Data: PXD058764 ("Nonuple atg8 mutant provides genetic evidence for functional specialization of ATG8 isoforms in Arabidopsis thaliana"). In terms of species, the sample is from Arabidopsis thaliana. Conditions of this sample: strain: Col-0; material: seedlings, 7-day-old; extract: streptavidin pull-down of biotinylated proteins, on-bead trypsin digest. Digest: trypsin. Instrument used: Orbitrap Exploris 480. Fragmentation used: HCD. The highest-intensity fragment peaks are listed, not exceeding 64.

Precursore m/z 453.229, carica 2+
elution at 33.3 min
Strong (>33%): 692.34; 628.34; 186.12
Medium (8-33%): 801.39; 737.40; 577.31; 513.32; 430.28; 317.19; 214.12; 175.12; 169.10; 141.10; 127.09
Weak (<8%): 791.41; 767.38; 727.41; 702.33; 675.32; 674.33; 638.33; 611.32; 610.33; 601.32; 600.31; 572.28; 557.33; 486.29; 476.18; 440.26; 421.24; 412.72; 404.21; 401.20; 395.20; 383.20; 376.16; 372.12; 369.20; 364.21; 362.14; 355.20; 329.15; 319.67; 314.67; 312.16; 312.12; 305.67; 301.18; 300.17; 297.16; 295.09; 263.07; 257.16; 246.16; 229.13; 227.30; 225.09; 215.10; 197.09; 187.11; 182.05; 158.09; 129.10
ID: NVDM[+15.9949]IAAR
How sure: secure
Lower-ranked matches: none close
Modified residues: oxidation on M4
Elemental formula: C36H64N12O13S
Theoretical neutral mass: 904.4437 Da
Cleavages seen: 7 of 7
Order not fixed by the main ion series: none
Peak annotations: a2 = 186.12; y6-CH4SO = 628.34; y6 = 692.34; y5-CH4SO = 513.32; y3 = 317.19; y4 = 430.28; y5 = 577.31; b2 = 214.12; y1 = 175.12; y2 = 246.16; internal DM[+15.9949] = 263.07; y7-CH4SO = 727.41; b3 = 329.15; y3-NH3 = 300.17; y7 = 791.41; b2-NH3 = 197.09; y1-NH3 = 158.09; internal DM[+15.9949]I = 376.16; internal VD-CO = 187.11; y2-NH3 = 229.13; b3-NH3 = 312.12; internal VDM[+15.9949] = 362.14; internal VD = 215.10; y6-H2O = 674.33; b4 = 476.18; y6-NH3 = 675.32